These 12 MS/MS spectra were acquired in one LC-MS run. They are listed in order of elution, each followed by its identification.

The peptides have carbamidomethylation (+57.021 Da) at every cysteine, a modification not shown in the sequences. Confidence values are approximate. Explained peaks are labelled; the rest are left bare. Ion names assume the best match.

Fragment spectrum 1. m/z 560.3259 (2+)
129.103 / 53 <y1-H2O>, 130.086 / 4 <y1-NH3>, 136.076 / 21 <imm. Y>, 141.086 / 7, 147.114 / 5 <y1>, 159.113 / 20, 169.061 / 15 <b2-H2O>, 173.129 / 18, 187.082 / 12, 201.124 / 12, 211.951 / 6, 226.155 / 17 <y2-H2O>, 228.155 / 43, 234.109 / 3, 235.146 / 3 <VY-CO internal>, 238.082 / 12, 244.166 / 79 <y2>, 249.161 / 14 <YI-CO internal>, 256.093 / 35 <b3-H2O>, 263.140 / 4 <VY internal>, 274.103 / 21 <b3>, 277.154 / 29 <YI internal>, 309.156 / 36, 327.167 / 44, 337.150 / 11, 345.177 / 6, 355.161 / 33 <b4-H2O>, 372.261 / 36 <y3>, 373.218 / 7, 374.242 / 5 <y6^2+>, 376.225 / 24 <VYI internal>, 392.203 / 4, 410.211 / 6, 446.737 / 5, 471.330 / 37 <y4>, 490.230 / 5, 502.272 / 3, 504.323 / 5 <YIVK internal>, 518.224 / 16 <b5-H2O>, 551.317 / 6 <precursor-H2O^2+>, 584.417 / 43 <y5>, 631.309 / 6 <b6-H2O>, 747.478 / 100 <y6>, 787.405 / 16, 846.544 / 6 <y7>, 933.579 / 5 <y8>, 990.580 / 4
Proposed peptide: EGSVYIVKPK
Match confidence: 99%

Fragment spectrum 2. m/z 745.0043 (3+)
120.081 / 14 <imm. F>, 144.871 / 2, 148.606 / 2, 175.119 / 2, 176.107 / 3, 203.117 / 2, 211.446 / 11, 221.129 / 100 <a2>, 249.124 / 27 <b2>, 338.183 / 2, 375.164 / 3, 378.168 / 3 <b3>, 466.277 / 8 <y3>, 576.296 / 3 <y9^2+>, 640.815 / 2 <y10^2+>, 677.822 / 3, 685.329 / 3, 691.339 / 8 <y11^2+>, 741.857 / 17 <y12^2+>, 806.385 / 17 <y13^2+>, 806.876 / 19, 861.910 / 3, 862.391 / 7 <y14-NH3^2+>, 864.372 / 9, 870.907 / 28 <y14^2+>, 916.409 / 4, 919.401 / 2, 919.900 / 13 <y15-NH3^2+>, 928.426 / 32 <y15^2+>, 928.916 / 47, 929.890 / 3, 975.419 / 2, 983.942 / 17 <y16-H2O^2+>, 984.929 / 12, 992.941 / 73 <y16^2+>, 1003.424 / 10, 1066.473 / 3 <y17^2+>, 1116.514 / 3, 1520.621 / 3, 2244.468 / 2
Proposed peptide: TFEDEETTEEAAREEYRK
Match confidence: 99%

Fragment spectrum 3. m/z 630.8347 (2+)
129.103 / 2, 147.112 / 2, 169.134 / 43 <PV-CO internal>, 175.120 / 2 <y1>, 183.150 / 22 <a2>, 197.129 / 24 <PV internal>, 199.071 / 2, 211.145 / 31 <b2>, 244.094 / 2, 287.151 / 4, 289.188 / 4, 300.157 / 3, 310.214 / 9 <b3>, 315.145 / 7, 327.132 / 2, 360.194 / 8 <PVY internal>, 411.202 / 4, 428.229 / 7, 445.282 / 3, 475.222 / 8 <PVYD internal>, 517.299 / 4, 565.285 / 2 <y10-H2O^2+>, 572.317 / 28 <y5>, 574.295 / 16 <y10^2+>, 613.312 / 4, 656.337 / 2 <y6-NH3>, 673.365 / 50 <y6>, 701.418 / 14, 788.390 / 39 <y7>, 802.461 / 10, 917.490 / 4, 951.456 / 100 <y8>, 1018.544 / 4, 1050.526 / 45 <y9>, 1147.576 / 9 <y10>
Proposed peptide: LPVYDTPQATR
Match confidence: 99%

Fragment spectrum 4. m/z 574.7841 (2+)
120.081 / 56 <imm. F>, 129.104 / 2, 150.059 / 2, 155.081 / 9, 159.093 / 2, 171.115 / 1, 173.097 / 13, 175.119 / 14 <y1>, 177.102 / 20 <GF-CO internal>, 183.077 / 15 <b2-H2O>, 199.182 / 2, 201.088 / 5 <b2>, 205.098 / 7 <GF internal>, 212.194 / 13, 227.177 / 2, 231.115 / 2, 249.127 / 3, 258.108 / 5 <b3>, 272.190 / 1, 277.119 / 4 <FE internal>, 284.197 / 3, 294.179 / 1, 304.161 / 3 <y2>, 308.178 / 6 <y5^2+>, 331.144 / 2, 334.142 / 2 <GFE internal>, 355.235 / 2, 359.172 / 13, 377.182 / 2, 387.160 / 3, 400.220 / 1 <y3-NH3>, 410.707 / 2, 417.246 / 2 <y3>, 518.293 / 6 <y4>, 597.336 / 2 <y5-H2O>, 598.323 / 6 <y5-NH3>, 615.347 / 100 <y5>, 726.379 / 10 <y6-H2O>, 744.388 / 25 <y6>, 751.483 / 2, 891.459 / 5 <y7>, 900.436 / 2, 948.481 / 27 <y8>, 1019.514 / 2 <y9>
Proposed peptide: EAGFEPTLER
Match confidence: 99%

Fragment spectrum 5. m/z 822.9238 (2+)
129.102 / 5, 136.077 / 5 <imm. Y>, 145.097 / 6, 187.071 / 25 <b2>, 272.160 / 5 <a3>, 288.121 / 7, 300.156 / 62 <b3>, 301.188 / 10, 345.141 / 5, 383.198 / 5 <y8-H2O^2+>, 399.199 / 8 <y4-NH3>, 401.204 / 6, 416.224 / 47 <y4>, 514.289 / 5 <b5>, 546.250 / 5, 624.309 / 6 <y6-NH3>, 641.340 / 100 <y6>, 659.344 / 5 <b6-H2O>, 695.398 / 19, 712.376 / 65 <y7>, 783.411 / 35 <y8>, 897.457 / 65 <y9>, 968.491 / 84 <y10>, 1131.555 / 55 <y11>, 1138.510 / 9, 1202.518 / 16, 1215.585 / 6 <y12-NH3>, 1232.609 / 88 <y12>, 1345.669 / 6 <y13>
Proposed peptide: GELITYANAAPQPGSR
Match confidence: 99%

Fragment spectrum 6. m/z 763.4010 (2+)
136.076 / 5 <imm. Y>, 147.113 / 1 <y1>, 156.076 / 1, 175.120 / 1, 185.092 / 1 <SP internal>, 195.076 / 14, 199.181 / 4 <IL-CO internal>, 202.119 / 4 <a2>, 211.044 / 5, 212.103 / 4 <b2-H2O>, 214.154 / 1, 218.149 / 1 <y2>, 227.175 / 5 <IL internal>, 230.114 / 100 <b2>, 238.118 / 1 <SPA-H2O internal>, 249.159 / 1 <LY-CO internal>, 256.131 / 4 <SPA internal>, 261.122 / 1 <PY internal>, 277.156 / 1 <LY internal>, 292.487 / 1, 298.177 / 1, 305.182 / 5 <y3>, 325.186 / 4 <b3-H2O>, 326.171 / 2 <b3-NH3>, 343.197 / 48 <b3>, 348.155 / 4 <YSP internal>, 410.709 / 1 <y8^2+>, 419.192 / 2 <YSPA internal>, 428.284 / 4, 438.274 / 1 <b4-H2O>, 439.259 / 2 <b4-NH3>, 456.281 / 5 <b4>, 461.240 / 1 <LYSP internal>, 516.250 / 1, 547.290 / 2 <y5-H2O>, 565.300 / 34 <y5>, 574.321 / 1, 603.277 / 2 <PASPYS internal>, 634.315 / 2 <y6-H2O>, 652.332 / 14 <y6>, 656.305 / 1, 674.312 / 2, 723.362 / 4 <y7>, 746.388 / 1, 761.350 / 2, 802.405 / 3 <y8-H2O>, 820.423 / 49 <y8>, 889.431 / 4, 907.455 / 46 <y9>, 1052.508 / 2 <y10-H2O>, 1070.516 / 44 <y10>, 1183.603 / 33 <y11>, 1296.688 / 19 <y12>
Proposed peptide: TQILYSPASPYSAK
Match confidence: 99%

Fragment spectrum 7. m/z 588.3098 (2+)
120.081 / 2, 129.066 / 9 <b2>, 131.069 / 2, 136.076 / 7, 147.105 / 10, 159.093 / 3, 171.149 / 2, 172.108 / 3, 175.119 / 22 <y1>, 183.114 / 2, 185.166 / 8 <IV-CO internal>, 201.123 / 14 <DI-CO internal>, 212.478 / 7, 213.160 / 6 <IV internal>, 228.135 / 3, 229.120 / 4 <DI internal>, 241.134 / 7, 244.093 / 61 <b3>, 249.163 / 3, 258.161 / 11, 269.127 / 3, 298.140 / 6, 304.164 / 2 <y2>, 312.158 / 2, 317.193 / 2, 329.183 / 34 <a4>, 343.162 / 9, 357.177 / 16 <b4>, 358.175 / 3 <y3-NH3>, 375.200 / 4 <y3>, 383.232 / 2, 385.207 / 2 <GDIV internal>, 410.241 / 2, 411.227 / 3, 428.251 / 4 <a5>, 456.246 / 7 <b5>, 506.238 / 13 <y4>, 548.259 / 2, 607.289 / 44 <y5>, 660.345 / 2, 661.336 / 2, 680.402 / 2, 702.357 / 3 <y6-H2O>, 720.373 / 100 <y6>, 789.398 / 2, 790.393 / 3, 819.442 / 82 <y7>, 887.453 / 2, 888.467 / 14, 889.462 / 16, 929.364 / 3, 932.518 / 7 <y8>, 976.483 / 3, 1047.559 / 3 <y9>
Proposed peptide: AGDIVLTMAER
Match confidence: 99%

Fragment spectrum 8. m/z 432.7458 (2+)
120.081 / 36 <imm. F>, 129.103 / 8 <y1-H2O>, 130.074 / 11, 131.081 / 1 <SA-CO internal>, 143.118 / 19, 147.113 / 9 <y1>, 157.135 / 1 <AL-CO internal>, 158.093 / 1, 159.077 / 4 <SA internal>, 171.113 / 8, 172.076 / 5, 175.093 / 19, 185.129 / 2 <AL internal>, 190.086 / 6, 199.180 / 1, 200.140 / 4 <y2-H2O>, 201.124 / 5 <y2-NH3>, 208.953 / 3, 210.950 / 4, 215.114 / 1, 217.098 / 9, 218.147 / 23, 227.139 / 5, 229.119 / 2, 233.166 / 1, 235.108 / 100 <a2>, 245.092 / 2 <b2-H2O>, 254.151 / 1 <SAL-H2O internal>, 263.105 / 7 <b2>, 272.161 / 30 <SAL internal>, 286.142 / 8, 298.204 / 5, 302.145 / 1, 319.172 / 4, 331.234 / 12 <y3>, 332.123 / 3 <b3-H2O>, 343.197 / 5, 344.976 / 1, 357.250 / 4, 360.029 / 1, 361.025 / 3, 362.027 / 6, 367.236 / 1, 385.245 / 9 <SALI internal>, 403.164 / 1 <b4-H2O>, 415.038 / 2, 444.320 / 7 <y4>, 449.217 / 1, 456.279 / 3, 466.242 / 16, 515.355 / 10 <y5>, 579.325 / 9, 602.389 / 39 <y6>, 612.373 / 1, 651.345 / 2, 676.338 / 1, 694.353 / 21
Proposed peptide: DFSALIAK
Match confidence: 99%

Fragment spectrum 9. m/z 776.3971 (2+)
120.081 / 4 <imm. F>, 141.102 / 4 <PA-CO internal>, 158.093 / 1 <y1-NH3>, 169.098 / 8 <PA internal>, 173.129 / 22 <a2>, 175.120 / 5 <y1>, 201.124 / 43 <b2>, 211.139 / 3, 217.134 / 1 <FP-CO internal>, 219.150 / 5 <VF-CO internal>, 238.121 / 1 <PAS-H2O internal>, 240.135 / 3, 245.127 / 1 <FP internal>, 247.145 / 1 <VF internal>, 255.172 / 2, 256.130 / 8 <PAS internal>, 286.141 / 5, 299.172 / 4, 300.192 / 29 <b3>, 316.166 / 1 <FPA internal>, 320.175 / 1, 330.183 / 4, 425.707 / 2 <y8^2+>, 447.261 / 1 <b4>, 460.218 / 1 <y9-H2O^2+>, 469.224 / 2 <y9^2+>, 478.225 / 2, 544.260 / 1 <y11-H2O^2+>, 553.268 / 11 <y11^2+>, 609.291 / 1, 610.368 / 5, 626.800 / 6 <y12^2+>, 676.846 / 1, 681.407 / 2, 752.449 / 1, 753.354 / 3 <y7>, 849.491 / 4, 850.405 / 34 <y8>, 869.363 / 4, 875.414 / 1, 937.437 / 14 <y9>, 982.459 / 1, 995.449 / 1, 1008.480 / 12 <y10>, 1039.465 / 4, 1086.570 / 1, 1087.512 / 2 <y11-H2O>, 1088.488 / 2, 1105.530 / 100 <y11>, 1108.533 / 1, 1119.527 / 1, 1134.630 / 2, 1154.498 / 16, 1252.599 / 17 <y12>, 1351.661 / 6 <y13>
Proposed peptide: TVVFPASPGSFASER
Match confidence: 99%

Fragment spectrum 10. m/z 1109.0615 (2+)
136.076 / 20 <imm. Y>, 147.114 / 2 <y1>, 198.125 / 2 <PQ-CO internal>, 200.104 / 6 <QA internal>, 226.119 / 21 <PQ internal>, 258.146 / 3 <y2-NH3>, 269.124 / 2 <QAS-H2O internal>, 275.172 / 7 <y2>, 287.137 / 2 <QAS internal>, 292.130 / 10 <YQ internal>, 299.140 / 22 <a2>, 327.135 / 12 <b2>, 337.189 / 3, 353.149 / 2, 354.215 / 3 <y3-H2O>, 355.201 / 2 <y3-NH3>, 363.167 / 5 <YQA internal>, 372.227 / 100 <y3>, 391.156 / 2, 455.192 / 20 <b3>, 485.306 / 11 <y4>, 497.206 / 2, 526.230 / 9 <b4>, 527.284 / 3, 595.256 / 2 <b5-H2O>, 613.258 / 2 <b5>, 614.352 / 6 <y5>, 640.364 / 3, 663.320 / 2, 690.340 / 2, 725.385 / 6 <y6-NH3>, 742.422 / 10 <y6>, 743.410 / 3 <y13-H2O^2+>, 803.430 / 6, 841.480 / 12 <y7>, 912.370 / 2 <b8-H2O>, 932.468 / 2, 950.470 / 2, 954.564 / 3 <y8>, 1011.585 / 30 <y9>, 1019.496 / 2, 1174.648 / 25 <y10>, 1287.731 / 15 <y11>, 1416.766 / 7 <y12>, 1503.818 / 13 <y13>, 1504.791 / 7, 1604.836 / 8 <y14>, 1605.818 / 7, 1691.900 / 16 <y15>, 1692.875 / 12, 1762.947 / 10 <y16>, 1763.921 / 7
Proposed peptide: YYQASTSELYGLVQEIPQK
Match confidence: 99%

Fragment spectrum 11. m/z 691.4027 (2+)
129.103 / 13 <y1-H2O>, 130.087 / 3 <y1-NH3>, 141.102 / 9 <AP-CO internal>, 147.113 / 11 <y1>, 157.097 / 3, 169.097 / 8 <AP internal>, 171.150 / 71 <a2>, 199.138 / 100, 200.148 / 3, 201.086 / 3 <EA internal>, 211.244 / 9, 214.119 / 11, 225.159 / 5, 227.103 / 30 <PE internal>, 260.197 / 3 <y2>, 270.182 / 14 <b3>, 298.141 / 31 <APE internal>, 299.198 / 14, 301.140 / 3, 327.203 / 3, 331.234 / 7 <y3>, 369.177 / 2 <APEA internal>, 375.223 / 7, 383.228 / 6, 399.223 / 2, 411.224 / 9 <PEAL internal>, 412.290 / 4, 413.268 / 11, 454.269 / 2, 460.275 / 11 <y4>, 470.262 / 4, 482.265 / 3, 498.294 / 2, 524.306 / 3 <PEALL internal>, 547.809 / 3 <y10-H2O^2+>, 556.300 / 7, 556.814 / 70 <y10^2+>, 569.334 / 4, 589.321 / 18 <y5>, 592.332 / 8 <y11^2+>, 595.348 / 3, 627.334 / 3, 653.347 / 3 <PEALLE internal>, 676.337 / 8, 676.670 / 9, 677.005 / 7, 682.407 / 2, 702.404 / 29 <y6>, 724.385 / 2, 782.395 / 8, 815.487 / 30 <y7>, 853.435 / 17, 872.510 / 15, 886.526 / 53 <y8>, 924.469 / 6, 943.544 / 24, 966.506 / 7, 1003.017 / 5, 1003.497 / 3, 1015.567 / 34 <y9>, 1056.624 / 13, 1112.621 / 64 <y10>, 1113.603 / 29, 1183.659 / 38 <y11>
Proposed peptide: VVAPEALLEEALK
Match confidence: 99%
Another precursor seems to contribute: GVGLIAGVELVIDK [z=2] - 157.097 [b2], 214.119 [b3], 327.203 [b4], 375.223 [y3], 872.510 [y8], 943.544 [y9]

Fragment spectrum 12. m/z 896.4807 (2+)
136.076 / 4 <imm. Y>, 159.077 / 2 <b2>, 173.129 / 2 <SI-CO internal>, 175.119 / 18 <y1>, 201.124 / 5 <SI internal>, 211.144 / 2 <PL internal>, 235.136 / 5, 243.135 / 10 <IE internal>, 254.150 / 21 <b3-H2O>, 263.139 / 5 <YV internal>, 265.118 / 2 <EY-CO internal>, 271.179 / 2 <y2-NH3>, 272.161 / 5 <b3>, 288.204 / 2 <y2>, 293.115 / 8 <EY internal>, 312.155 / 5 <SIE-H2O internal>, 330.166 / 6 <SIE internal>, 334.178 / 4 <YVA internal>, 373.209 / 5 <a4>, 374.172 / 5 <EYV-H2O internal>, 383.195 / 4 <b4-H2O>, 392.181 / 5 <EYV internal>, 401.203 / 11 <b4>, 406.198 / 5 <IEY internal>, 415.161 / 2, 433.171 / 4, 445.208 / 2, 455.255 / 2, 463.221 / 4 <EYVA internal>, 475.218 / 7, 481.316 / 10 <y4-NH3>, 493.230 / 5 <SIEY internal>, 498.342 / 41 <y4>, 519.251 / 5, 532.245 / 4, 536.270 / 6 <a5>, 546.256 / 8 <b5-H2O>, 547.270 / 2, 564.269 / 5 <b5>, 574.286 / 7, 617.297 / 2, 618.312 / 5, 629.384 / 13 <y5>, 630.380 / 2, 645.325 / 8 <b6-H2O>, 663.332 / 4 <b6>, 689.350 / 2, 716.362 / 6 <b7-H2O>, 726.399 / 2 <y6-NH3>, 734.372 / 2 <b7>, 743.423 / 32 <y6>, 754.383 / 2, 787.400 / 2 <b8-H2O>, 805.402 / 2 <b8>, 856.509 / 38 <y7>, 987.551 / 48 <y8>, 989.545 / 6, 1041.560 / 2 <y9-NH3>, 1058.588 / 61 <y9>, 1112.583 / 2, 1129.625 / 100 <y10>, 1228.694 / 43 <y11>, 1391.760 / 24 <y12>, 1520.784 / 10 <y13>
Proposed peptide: ASIEYVAAMLNMPLIR
Match confidence: 99%

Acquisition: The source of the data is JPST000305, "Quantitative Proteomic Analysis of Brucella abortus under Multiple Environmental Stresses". The sample originates from Brucella abortus. The sample: strain: 104-M; material: cells. Enzyme: trypsin. Spectra from Q Exactive.